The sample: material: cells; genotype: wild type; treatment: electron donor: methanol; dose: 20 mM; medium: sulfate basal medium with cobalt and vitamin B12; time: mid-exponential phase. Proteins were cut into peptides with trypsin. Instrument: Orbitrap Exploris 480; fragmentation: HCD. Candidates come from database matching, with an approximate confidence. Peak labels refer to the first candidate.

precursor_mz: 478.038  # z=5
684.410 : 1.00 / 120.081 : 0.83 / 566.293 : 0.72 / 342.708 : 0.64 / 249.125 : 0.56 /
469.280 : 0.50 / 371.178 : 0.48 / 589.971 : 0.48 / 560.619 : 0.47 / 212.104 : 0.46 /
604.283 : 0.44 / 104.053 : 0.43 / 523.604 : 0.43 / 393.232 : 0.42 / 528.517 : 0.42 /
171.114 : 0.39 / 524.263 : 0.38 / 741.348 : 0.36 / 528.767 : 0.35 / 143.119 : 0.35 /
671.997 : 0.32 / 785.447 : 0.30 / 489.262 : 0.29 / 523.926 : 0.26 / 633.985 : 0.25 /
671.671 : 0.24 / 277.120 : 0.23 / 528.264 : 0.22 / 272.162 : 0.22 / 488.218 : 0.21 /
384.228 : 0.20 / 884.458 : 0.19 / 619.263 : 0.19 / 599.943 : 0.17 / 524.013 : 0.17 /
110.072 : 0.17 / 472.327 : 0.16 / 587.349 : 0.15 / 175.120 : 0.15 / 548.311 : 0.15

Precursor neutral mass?
With 1.00728 as the proton mass, (m/z − 1.00728) × 5 = 2385.154 Da.

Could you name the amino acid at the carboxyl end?
Arginine, written R.

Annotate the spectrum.
104.05 M immonium; 110.07 H immonium; 120.08 F immonium; 175.12 y1; 212.10 int PN; 249.13 a2; 277.12 b2; 371.18 y5^2; 488.22 b4; 489.26 y3; 523.60 y12^3; 548.31 y8^2; 566.29 y13^3; 589.97 y14^3; 604.28 y4; 619.26 b5; 671.67 y16^3; 741.35 y5; 884.46 y14^2

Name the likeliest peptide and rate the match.
FEPNMAQSDRDKLLHDWQR
Estimated probability: 0.99

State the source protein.
Glycerol kinase (glpK, A0A4P6I2I3, Solidesulfovibrio carbinolicus), residues 468 to 486.